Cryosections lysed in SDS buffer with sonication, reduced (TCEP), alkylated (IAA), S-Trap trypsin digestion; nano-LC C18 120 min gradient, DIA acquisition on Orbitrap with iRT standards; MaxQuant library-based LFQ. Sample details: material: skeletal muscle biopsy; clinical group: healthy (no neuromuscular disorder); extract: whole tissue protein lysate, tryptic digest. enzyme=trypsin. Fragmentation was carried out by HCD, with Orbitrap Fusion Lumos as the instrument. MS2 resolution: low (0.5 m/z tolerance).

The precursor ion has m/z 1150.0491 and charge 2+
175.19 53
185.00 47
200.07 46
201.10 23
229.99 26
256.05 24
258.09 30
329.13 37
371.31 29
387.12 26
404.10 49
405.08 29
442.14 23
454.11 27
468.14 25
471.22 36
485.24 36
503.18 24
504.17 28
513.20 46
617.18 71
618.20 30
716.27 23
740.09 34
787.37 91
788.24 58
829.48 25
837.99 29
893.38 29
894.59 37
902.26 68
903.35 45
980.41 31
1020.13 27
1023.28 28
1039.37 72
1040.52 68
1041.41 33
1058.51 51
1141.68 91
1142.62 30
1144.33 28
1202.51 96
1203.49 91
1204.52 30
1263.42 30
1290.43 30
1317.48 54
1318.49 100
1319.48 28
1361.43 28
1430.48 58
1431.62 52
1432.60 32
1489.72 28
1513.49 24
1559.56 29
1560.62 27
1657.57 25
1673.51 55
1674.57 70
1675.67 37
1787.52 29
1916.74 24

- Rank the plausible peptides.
  * AIAQELNELDYHDAVNVNDR - 99%

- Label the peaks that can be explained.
  y(1) 175.19, b(2) 185.00, b(3) 256.05, y(3)-NH3 387.12, y(3) 404.10, y(4) 503.18, b(5) 513.20, y(5) 617.18, y(5) M+1 618.20, y(6) 716.27, y(7) 787.37, y(7) M+1 788.24, y(8) 902.26, y(8) M+1 903.35, y(9) 1039.37, y(10) 1202.51, y(10) M+1 1203.49, y(11) 1317.48, y(12) 1430.48, y(12) M+1 1431.62, y(13) 1559.56, y(13) M+1 1560.62, y(14) 1673.51, y(14) M+1 1674.57